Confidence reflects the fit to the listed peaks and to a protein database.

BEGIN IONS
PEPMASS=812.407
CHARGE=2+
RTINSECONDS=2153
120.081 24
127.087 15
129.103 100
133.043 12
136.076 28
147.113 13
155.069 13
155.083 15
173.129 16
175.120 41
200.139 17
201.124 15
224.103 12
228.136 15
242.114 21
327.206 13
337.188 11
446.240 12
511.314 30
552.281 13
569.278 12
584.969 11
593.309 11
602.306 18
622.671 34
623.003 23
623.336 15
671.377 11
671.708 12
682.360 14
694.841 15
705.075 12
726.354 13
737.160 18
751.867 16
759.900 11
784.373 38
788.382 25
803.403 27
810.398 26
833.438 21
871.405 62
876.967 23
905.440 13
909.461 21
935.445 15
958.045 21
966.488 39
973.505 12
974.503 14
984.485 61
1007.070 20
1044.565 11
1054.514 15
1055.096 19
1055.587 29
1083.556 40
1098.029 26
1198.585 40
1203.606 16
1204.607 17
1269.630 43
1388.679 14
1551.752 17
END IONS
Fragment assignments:
m/z 175.120: y1 +R
m/z 446.240: y4 +GVD
m/z 784.373: y8
m/z 871.405: y9 +S
m/z 984.485: y10 +L
m/z 1083.556: y11 +V
m/z 1198.585: y12 +D
m/z 1269.630: y13 +A
m/z 155.083: b2 +GP
m/z 242.114: b3 +S
m/z 966.488: y10-H2O
m/z 224.103: b3-H2O
m/z 337.188: b4-H2O
m/z 127.087: a2
m/z 803.403: p-H2O(2+)
Suggested sequence: GPSIADVLSGGSHGVDR
Estimated confidence: 0.99
PTMs: none | Bonds covered: 10 of 16 | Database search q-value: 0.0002 | Residues the ladder does not order: G1-P2, G10-H13, G14-D16

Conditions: The protein sample was treated with trypsin for digestion. Note that the data were acquired on LTQ Orbitrap Elite with HCD fragmentation.